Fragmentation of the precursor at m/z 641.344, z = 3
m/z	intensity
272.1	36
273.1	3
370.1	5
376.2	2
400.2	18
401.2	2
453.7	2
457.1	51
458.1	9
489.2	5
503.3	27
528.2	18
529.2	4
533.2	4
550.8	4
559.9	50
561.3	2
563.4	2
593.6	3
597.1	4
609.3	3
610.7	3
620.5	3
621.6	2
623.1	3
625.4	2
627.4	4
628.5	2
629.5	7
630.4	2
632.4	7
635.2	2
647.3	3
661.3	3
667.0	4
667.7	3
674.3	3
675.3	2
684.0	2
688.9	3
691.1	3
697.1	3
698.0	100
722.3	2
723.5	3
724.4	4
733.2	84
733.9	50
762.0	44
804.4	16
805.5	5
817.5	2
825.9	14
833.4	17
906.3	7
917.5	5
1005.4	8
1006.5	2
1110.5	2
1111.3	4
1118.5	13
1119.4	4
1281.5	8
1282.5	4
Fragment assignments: 272.1 y2 | 400.2 y3 | 401.2 y3 isotope | 453.7 b8^2+ | 457.1 y4 | 458.1 y4 isotope | 489.2 b3 | 503.3 b9^2+ | 528.2 y5 | 529.2 y5 isotope | 559.9 b10^2+ | 647.3 b5 | 698.0 b12^2+ | 733.2 b13^2+ | 762.0 b14^2+ | 804.4 y7 | 805.5 y7 isotope | 825.9 b15^2+ | 906.3 b8 | 917.5 y8 | 1005.4 b9 | 1006.5 b9 isotope | 1118.5 b10 | 1119.4 b10 isotope | 1281.5 b11 | 1282.5 b11 isotope
Best hit: [TMT6plex]-SATASSGDVLYIAGQPR
ID confidence: 99%
Alternative assignments: none
Modified residues: a TMT 6/10/11-plex tag on the N-terminus
Theoretical neutral mass: 1921.0108 Da
Intensity explained: 75%
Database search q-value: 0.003
Source protein: Integrin alpha-1 (ITGA1, P56199)
Measured neutral mass: 1921.010 Da
Stretches of unproven order: S1-T3, A4-S5, S6-D8, P16-R17

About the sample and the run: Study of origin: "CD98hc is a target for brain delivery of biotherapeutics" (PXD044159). Species: Homo sapiens. Enzyme used for proteolysis: trypsin. Which instrument and fragmentation? Orbitrap Fusion and CID. MS2 resolution: low (0.5 m/z tolerance).